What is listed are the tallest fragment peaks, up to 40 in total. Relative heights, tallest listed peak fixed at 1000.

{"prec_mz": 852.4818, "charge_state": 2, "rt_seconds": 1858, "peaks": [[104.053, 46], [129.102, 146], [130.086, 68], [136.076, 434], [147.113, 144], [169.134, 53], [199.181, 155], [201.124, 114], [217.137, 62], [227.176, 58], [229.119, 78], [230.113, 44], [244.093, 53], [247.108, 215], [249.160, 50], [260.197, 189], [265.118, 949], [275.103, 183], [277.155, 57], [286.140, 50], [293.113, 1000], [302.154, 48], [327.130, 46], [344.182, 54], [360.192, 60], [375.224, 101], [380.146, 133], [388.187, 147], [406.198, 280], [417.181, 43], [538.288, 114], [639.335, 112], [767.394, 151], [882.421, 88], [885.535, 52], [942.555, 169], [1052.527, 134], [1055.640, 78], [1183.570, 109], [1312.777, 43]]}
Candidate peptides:
1. DLYSGLIGPLIVC[Carbamidomethyl]RK	90%
PTMs: carbamidomethylation on C13 | Chemical formula: C77H130N20O21S | Error: +3.0 ppm | Explained intensity: 22% | Bond coverage: 6 of 14 | Organism: Equus caballus | Precursor neutral mass: 1702.949 Da
Ions assigned:
m/z 136.076: imm(Y)
m/z 942.555: y8
m/z 129.102: y1-H2O
m/z 147.113: y1
m/z 201.124: a2
m/z 1055.640: y9
m/z 229.119: b2
m/z 130.086: y1-NH3
m/z 885.535: y7
m/z 1312.777: y12
Another precursor seems to contribute: EYLIMGLDGATYDLK, charge 2, m/z 851.42; its peaks: y2 260.197, b2 293.113, y3 375.224, b3 406.198, y4 538.288, y5 639.335, y7 767.394, y8 882.421, y10 1052.527, y11 1183.570

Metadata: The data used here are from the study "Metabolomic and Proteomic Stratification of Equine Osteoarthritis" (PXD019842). The biological source of the sample is Equus caballus. Sample conditions: material: synovial fluid; extract: ProteoMiner depleted. Digestion: trypsin. These spectra were measured on Q Exactive.